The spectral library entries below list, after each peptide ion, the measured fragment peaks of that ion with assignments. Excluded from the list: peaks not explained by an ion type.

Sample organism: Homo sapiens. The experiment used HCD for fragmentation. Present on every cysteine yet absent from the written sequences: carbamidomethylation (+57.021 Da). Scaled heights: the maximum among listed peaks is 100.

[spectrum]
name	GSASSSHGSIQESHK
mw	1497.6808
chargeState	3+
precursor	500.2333
mass/charge,height,label
110.07,67,imm. H
117.07,59,a2
129.10,56,y1-H2O
130.09,25,y1-NH3
131.08,52,int SA-CO
145.06,67,b2
147.11,33,y1
159.08,21,int SA
198.09,48,b3-H2O
225.10,43,int SH
266.16,26,y2-H2O
284.17,52,y2
336.13,21,int ESH-H2O
354.14,27,int ESH
371.21,42,y3
482.24,35,y4-H2O
511.76,51,y9 2+
555.27,26,y10 2+
628.31,30,y5
633.30,21,y12-H2O 2+
642.30,66,y12 2+
677.82,52,y13 2+
828.42,27,y7
885.44,100,y8
ID confidence: very strong

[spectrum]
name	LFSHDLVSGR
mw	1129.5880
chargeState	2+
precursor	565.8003
mass/charge,height,label
110.07,56,imm. H
120.08,79,imm. F
158.09,9,y1-NH3
175.12,22,y1
197.10,14,int SH-CO
201.12,12,int DL-CO
225.10,41,int SH
229.12,13,int DL
233.16,60,a2
253.09,13,int HD
261.16,25,b2
302.15,10,y3-NH3
319.17,20,y3
340.12,16,int SHD
392.21,70,y7 2+
418.24,22,y4
426.72,12,y8-H2O 2+
435.72,45,y8 2+
453.21,7,int SHDL
509.26,32,y9 2+
531.32,57,y5
600.28,9,b5
646.35,100,y6
783.40,33,y7
852.43,7,y8-H2O
870.44,67,y8
1017.51,12,y9
ID confidence: very strong

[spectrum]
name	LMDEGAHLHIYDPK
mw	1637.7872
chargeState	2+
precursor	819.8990
mass/charge,height,label
101.11,1,imm. K
110.07,6,imm. H
129.10,17,y1-H2O
130.09,4,y1-NH3
147.11,14,y1
217.14,10,a2
226.15,16,y2-H2O
244.16,100,y2
245.13,1,b2
251.15,4,int HL
360.16,2,b3
522.25,2,y4
529.24,6,int HIYD
635.34,1,y5
698.31,1,b12 2+
726.32,6,a7
754.32,8,b7
772.39,3,y6
839.40,2,a8
867.40,10,b8
885.48,1,y7
1004.46,7,b9
1022.53,2,y8
1117.54,5,b10
1150.58,2,y10
1280.59,2,b11
1394.64,2,y12
1395.63,17,b12
1396.63,19,b12 isotope
ID confidence: very strong